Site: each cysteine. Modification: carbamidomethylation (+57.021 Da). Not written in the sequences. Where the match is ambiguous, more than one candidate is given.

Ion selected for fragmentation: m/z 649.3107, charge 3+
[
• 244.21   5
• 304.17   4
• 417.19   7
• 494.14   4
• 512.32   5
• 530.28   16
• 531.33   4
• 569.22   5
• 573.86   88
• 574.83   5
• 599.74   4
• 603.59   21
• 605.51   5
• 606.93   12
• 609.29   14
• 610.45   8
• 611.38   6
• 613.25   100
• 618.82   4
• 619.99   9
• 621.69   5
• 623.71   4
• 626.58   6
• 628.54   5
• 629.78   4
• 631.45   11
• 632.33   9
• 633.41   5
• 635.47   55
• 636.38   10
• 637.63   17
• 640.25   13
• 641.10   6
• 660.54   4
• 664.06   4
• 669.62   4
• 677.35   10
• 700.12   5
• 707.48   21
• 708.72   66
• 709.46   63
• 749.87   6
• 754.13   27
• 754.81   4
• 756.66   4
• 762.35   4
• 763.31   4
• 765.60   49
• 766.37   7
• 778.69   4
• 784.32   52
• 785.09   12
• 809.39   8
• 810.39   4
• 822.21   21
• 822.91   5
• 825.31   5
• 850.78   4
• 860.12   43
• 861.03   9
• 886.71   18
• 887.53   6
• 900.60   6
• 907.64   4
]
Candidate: SSELLFGKDCTVEDAFK
ID confidence: 99%
Modified residues: only the fixed ones
Calculated mass: 1944.9139 Da
Precursor error: -1.9 ppm
Bonds covered: 10 of 16
Source protein: EF-hand domain-containing protein (A0A8W8MDN1)
Residues: 263-279
Taxon: Magallana gigas
Order not fixed by the main ion series: K8-C10, E13-F16
Annotated peaks:
* 609.29 = y5
* 809.39 = y7
* 606.93 = y10^2
* 635.47 = y11^2
* 708.72 = y12^2
* 765.60 = y13^2
* 822.21 = y14^2
* 886.71 = y15^2
* 304.17 = b3
* 417.19 = b4
* 530.28 = b5
* 677.35 = b6
* 619.99 = b11^2
* 900.60 = b16^2
* 512.32 = b5-H2O
* 531.33 = b5+i
* 810.39 = y7+i

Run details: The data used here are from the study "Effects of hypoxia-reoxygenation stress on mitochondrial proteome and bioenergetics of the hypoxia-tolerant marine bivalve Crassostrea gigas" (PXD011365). The sample was prepared from Magallana gigas. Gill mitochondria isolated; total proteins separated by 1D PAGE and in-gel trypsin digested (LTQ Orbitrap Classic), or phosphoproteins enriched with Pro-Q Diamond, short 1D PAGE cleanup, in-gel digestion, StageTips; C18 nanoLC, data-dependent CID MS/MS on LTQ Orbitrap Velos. Experimental condition: material: gill mitochondria; extract: phosphoprotein-enriched mitochondrial proteins. Digest: trypsin. MS2 resolution: low (0.5 m/z tolerance).